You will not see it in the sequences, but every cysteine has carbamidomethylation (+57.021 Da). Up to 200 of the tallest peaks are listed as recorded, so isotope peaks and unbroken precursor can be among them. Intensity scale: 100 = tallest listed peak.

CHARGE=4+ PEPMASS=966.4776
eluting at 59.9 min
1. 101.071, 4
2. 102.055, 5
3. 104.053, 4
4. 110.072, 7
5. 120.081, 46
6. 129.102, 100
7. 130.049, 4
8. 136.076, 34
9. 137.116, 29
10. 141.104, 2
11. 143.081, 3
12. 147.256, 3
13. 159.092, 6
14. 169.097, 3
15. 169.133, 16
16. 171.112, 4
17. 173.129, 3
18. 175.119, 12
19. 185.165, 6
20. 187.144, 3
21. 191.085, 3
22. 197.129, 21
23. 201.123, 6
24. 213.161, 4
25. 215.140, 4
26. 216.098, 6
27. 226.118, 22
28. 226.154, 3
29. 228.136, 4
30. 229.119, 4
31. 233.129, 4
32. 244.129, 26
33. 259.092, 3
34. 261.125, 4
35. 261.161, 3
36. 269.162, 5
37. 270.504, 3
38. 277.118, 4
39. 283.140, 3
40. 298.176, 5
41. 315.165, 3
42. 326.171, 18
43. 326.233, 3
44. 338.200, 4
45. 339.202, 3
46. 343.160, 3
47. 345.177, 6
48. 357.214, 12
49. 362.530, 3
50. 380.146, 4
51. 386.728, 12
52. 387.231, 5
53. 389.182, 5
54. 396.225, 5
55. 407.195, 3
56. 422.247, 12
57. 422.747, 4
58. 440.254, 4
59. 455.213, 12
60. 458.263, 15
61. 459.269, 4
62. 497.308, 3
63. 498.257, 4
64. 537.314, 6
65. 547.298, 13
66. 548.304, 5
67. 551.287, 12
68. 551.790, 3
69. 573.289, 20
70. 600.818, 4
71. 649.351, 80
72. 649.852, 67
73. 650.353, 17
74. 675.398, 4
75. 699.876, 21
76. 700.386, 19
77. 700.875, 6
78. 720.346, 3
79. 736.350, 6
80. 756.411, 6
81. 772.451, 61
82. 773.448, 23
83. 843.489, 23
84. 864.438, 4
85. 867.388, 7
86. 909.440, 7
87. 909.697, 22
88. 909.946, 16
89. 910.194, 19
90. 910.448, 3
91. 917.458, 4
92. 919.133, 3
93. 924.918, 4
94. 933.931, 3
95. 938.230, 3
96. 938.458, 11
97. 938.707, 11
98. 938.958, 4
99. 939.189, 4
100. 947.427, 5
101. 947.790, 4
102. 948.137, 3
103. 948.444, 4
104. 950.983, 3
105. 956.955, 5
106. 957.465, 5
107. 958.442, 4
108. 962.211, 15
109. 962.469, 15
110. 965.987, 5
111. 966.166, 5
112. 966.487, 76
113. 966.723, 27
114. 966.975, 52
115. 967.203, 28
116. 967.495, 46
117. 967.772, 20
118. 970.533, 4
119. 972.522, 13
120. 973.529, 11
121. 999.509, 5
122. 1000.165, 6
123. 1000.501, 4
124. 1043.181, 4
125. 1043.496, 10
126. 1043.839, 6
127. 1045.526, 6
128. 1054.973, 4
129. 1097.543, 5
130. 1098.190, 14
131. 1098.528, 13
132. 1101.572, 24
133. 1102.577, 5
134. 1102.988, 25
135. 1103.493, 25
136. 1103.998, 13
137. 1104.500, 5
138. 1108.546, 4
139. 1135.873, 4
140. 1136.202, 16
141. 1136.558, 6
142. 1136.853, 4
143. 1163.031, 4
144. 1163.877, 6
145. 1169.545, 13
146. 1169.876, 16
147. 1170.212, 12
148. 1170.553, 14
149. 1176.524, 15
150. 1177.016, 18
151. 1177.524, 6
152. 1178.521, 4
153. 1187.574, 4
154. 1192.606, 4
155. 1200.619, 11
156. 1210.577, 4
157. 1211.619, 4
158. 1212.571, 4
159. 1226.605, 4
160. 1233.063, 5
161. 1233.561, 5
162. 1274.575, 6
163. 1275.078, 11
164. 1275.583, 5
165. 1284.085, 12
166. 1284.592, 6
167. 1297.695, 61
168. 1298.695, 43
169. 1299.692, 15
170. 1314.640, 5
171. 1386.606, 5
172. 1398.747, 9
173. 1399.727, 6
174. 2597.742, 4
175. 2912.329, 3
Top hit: IDKTDYMVGSYGPRAEEYEFLTPVEEAPKGMLAR
Confidence in the match: near certain, 99%
Molecular formula: C172H264N42O55S2; Calculated mass: 3861.8594 Da; Explained intensity: 61%; From protein: Rho GDP-dissociation inhibitor 1 (ARHGDIA, P52565); Location: 139-172; Stretches of unproven order: I1-D2, V8-E17, Y18-E19, G30-A33
Peak annotations: 102.055: E immonium | 104.053: M immonium | 120.081: F immonium | 136.076: Y immonium | 141.104: int(AP-CO) | 169.097: int(AP) | 169.133: int(PV-CO) | 175.119: y1 | 187.144: int(LT-CO) | 197.129: int(PV) | 201.123: a2 | 215.140: int(LT) | 226.154: int(PK) | 229.119: b2 | 244.129: int(DK) | 259.092: int(EE) | 261.161: int(FL) | 277.118: int(EF) | 298.176: int(TPV) | 326.171: int(PVE) | 338.200: y6(2+) | 345.177: int(DKT) | 357.214: b3 | 380.146: int(TDY) | 386.728: y7(2+) | 387.231: y7(2+) iso1 | 407.195: int(VGSY) | 422.247: y8(2+) | 422.747: y8(2+) iso1 | 440.254: b4-H2O | 455.213: int(PVEE) | 458.263: b4 | 459.269: b4 iso1 | 547.298: y5 | 548.304: y5 iso1 | 551.287: y10(2+) | 551.790: y10(2+) iso1 | 573.289: b5 | 600.818: y11(2+) | 649.351: y12(2+) | 649.852: y12(2+) iso1 | 650.353: y12(2+) iso2 | 675.398: y6 | 699.876: y13(2+) | 736.350: b6 | 756.411: y14(2+) | 772.451: y7 | 773.448: y7 iso1 | 843.489: y8 | 867.388: b7 | 909.440: y32(4+) | 909.697: y32(4+) iso1 | 909.946: y32(4+) iso2 | 910.194: y32(4+) iso3 | 948.444: b8-H2O | 956.955: b17(2+) | 957.465: b17(2+) iso1 | 962.211: p-NH3(4+) | 962.469: p-NH3(4+) iso1 | 972.522: y9 | 973.529: y9 iso1 | 999.509: y27(3+) | 1043.181: y28(3+) | 1097.543: y29(3+) | 1101.572: y10 | 1102.577: y10 iso1 | 1102.988: b19(2+) | 1103.493: b19(2+) iso1 | 1103.998: b19(2+) iso2 | 1104.500: b19(2+) iso3 | 1135.873: y30(3+) | 1136.202: y30(3+) iso1 | 1169.545: y31(3+) | 1169.876: y31(3+) iso1 | 1170.212: y31(3+) iso2 | 1170.553: y31(3+) iso3 | 1176.524: b20(2+) | 1177.016: b20(2+) iso1 | 1177.524: b20(2+) iso2 | 1200.619: y11 | 1233.063: b21(2+) | 1233.561: b21(2+) iso1 | 1274.575: b22-H2O(2+) | 1275.078: b22-NH3(2+) | 1275.583: b22-NH3(2+) iso1 | 1297.695: y12 | 1298.695: y12 iso1 | 1299.692: y12 iso2 | 1398.747: y13

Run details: Sample from Homo sapiens. Peptides were produced with trypsin as the protease. The experiment used HCD for fragmentation.